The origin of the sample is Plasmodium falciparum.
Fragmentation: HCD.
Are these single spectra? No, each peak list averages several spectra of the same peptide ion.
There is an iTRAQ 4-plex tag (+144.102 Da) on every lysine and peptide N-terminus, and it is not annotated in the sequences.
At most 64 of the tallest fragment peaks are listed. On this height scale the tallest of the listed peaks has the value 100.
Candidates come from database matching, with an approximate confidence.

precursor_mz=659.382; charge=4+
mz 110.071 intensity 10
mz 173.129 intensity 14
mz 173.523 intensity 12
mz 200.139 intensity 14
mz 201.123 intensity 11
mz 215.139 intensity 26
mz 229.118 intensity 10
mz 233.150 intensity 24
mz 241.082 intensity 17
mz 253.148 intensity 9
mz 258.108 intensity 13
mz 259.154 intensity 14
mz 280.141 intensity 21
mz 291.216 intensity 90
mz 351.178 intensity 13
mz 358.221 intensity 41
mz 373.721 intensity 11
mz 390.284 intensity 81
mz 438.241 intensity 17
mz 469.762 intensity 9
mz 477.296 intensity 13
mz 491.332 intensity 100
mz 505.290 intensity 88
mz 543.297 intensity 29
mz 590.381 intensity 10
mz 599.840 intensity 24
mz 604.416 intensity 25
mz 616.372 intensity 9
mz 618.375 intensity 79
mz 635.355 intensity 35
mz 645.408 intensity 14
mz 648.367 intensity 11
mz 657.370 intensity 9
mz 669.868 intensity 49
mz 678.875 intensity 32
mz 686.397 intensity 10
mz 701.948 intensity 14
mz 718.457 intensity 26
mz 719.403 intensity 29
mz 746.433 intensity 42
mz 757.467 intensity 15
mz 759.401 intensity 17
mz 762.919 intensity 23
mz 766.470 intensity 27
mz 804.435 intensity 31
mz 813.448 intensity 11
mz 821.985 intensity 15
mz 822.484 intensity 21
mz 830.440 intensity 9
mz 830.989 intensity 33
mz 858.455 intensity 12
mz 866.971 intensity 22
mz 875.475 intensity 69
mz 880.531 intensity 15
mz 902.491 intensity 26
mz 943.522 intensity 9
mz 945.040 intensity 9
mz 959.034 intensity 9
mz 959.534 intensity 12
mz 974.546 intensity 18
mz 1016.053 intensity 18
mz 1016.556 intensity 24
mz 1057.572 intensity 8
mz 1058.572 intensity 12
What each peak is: 173.13 internal TV-28, 201.12 internal TV, 215.14 internal LT, 229.12 internal EV, 258.11 internal QE, 259.15 b1, 291.22 y1, 358.22 b2, 390.28 y2, 477.30 a3, 491.33 y3, 505.29 b3, 590.38 a4, 604.42 y4, 618.38 b4, 645.41 y9^2+, 701.95 y10^2+, 718.46 y5, 746.43 b5, 757.47 y11-18^2+, 766.47 y11^2+, 821.99 y12-18^2+, 822.48 y12-17^2+, 830.99 y12^2+, 858.46 b6-17, 866.97 b12^2+, 875.48 b6, 880.53 y13^2+, 902.49 b13^2+, 945.04 y14^2+, 959.03 b14^2+, 959.53 b14^2+ isotope, 974.55 b7, 1016.05 b15^2+, 1016.56 b15^2+ isotope
Potential peptides:
#1 NVFLQEVEEIKDALNLTVK (0.99)
Modified residues: only the fixed ones | Calculated mass: 2633.5005 Da | Explained intensity: 67% | Stretches of unproven order: K11-D12